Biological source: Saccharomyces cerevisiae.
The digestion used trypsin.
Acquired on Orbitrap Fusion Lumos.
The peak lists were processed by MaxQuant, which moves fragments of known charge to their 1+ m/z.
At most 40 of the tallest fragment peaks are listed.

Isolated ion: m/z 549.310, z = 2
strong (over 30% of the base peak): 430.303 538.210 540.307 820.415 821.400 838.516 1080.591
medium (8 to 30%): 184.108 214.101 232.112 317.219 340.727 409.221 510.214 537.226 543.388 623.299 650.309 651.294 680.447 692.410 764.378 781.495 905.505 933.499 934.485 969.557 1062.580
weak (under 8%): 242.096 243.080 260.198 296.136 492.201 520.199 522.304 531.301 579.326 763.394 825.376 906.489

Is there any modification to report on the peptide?
No.

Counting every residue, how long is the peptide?
Number of residues: 10.

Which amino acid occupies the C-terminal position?
Lysine, i.e. K.

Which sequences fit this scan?
* QMGTHILGIK, very high

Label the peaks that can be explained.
{"y2": 260.198, "y3": 317.219, "y4": 430.303, "y5": 543.388, "y6": 680.447, "y6^2+": 340.727, "y7": 781.495, "y8": 838.516, "y9": 969.557, "b2-H2O": 242.096, "b2-NH3": 243.080, "b5-H2O": 537.226, "b5-NH3": 538.210, "b6-H2O": 650.309, "b6-NH3": 651.294, "b7-H2O": 763.394, "b7-NH3": 764.378, "b8-H2O": 820.415, "b8-NH3": 821.400, "b9-H2O": 933.499, "b9-NH3": 934.485, "a2": 232.112, "p-H2O^2+": 540.307, "internal GTH": 296.136, "internal GTHI": 409.221}

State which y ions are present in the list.
y2, y3, y4, y5, y6, y7, y8 and y9.

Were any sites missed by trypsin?
No missed sites.